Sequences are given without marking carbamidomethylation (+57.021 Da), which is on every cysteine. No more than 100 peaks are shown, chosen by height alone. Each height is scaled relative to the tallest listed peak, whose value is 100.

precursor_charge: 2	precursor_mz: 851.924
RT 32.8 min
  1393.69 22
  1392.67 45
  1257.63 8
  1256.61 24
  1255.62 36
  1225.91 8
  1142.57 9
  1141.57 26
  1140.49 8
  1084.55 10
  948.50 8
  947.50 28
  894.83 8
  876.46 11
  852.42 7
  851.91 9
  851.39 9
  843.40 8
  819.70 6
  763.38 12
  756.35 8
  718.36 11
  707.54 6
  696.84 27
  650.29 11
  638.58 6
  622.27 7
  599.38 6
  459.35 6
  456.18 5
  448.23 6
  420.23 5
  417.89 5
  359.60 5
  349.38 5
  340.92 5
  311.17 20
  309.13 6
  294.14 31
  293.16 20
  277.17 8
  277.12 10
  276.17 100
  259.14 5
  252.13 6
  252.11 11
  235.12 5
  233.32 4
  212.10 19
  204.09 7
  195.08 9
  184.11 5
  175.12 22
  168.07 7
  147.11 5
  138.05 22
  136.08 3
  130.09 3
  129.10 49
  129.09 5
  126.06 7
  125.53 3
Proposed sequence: NPVHNGHALLMQDTR - high
Chemical formula: C71H115N25O22S
Bonds covered: 11 of 14
Source protein: Bifunctional 3'-phosphoadenosine 5'-phosphosulfate synthase 2 (PAPSS2, O95340)
Taxon: Homo sapiens
Observed mass: 1701.833 Da
Ion assignments: 175.12 y1+, 276.17 y2+, 650.29 y5+, 763.38 y6+, 876.46 y7+, 947.50 y8+, 1084.55 y9+, 1141.57 y10+, 1255.62 y11+, 1392.67 y12+, 696.84 y12++, 212.10 b2+, 311.17 b3+, 448.23 b4+, 756.35 b7+, 259.14 y2-NH3+, 195.08 b2-NH3+, 293.16 b3-H2O+, 294.14 b3-NH3+, 184.11 a2+, 420.23 a4+, 843.40 prec-NH3++, 252.11 int(HN), 309.13 int(HNG), 277.17 y2+ 13C, 948.50 y8+ 13C, 1142.57 y10+ 13C

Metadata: Organism(s): Homo sapiens. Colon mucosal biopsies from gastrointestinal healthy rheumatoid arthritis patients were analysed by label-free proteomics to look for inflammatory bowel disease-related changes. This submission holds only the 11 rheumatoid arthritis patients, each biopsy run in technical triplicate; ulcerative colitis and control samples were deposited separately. Protease for the digest: trypsin. Ions fragmented via HCD.